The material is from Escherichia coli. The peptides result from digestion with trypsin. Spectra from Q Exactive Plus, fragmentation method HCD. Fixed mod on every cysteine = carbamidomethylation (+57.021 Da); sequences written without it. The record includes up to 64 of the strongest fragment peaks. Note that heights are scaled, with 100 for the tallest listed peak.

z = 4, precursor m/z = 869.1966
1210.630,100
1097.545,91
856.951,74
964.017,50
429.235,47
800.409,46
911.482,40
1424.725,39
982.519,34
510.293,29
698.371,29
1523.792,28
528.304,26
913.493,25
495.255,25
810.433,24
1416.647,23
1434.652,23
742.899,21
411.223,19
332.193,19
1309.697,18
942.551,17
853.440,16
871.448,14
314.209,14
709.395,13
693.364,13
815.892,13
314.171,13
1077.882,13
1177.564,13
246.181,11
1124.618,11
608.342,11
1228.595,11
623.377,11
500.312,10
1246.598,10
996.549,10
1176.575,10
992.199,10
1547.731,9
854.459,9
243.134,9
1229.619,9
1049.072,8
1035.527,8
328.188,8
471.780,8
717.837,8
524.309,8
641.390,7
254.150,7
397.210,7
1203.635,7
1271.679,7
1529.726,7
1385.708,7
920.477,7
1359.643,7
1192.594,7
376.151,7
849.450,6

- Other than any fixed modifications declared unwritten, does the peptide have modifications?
  No.

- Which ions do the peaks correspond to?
  243.134 [b2]; 246.181 [y2]; 328.188 [LDV internal]; 376.151 [PYD internal]; 693.364 [y12^2]; 698.371 [y6]; 717.837 [b12^2]; 742.899 [y13^2]; 800.409 [y14^2]; 815.892 [b14-H2O^2]; 853.440 [b7-H2O]; 854.459 [y7]; 856.951 [y15^2]; 871.448 [b7]; 913.493 [y16^2]; 920.477 [y24^3]; 964.017 [y17^2]; 996.549 [y9]; 1049.072 [y19^2]; 1077.882 [y28^3]; 1124.618 [y10]; 1228.595 [b10-H2O]; 1246.598 [b10]; 1271.679 [y11]; 1359.643 [b11-H2O]; 1385.708 [y12]; 1416.647 [b12-H2O]; 1434.652 [b12]; 1529.726 [b13-H2O]; 1547.731 [b13]

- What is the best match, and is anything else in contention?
  #1 ELEETIRPYDMGITLLDVNFQAARPPEEVK 99%
Further peaks fit a co-eluting peptide: TIVDVLDATTTLYNAK [z=2] - 314.209 [b3]; 332.193 [y3]; 429.235 [b4]; 495.255 [y4]; 528.304 [b5]; 608.342 [y5]; 641.390 [b6]; 810.433 [y7]; 911.482 [y8]; 982.519 [y9]; 1097.545 [y10]; 1210.630 [y11]; 1309.697 [y12]; 1424.725 [y13]; 1523.792 [y14]